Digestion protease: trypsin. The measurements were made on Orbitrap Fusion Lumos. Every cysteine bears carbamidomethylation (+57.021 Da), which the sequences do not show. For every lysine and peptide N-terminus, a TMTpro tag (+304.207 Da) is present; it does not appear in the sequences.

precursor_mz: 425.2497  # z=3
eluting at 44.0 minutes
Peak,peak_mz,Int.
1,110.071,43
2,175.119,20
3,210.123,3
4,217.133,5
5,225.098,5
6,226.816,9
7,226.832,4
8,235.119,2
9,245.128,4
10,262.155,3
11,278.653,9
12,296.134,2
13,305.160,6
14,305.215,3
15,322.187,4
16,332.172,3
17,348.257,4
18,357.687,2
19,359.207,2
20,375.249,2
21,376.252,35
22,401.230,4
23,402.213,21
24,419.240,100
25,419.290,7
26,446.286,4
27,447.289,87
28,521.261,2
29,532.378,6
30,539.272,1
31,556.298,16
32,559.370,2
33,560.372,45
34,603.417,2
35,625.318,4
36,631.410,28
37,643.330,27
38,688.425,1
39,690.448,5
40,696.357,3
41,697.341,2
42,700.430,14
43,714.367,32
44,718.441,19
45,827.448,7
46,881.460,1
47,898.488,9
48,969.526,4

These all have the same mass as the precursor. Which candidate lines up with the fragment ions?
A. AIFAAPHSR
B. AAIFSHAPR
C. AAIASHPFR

Answer: C
Matched b and y ions per candidate: 4 for A, 8 for B and 16 for C.

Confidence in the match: confident, 99%
Fragment matches: y3 = 419.240 | b2 = 447.289 | b3 = 560.372 | imm. H = 110.071 | b1 = 376.252 | y6 = 714.367 | b4 = 631.410 | y5 = 643.330 | y3-17 = 402.213 | y1 = 175.119 | b5 = 718.441 | y4 = 556.298 | b5-18 = 700.430 | y8 = 898.488 | y4^2 = 278.653 | y7 = 827.448 | a2 = 419.290 | a3 = 532.378 | y2-17 = 305.160 | SH internal = 225.098 | a5 = 690.448 | PF-28 internal = 217.133 | a1 = 348.257 | y2 = 322.187 | y5-18 = 625.318 | y3-18 = 401.230 | PF internal = 245.128 | intact tag = 305.215 | y3^2 = 210.123 | y6-18 = 696.357 | HP internal = 235.119 | ASH internal = 296.134 | y6-17 = 697.341 | y6^2 = 357.687 | a4 = 603.417 | y4-17 = 539.272 | y8-17 = 881.460